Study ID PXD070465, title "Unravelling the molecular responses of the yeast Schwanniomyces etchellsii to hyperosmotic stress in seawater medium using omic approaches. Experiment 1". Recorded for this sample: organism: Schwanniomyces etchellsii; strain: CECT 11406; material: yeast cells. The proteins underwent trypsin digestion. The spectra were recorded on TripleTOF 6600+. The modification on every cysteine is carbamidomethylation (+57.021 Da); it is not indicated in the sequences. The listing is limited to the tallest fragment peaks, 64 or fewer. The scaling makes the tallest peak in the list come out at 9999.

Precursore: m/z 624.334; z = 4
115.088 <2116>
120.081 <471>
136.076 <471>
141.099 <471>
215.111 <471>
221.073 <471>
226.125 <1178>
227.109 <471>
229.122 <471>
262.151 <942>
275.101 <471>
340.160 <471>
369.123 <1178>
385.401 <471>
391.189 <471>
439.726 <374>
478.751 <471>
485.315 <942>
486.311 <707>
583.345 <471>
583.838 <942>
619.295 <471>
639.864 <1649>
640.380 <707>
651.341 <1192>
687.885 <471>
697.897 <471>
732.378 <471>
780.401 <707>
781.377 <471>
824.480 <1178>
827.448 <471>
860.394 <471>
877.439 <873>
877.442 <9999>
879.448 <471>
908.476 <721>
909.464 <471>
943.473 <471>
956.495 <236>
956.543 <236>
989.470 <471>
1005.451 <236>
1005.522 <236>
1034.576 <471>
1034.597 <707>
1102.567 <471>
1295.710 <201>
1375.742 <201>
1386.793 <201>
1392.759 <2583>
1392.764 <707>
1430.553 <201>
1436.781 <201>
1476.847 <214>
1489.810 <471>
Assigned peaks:
- 262.151: y2
- 391.189: y3
- 651.341: y5
- 780.401: y6
- 877.442: y7
- 1102.567: y9
- 1005.522: y17^2+
- 485.315: b4
- 1034.597: b9
- 639.864: b11^2+
- 1392.764: b12
- 1489.810: b13
- 1375.742: b12-NH3
- 687.885: b12-H2O^2+
- 340.160: internal PQN
- 120.081: imm. F
Top hit: KKDIPQNPLMLNPQPEFIESR [0.99]
Modified residues: none | Molecular formula: C111H180N30O33S | Monoisotopic mass: 2493.3050 Da